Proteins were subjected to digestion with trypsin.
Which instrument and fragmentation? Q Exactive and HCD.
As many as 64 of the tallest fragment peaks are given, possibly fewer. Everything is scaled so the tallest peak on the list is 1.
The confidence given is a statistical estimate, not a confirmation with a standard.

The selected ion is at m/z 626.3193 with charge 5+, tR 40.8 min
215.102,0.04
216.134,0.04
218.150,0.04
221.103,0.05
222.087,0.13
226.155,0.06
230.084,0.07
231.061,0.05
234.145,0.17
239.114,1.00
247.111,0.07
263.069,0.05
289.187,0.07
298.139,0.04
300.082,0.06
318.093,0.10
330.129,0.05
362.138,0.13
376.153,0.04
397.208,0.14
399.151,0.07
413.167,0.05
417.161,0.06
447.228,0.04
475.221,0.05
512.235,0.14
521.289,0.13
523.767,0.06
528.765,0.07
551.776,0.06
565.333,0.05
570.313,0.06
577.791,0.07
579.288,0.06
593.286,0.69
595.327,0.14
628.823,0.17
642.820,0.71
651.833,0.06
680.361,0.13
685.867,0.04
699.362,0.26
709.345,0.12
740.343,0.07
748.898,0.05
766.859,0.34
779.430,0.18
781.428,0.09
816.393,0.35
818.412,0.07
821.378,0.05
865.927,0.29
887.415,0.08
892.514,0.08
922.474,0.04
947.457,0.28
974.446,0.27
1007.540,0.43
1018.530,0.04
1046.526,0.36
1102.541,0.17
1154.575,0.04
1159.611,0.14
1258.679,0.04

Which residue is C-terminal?
K, that is, lysine.

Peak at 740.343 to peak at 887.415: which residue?
A residue mass of 147.068, that of phenylalanine (F), matches the observed gap of 147.072.

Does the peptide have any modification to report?
No, there is none to report.

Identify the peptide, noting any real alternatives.
THPKPTHEGAEVIVVDDSIKSFLDDYSK (firm)

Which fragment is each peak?
234.145 y2, 397.208 y3, 512.235 y4, 740.343 y6, 887.415 y7, 974.446 y8, 1102.541 y9, 551.776 y9++, 651.833 y11++, 709.345 y12++, 766.859 y13++, 816.393 y14++, 865.927 y15++, 922.474 y16++, 239.114 b2, 528.765 b10++, 593.286 b11++, 642.820 b12++, 699.362 b13++, 748.898 b14++, 216.134 y2-H2O, 221.103 b2-H2O, 215.102 internal VD, 226.155 internal PK, 231.061 internal DD, 300.082 internal DDS-H2O, 318.093 internal DDS, 330.129 internal VDD, 417.161 internal VDDS

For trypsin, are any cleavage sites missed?
The count is 1, after K20.

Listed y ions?
y2, y3, y4, y6, y7, y8, y9, y11, y12, y13, y14, y15 and y16.

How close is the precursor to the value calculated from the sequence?
Calculated m/z: 626.3175; error: +2.9 ppm.

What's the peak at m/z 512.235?
The annotation at m/z 512.235 is y4, which stands for the last 4 residues (DYSK), charge 1+.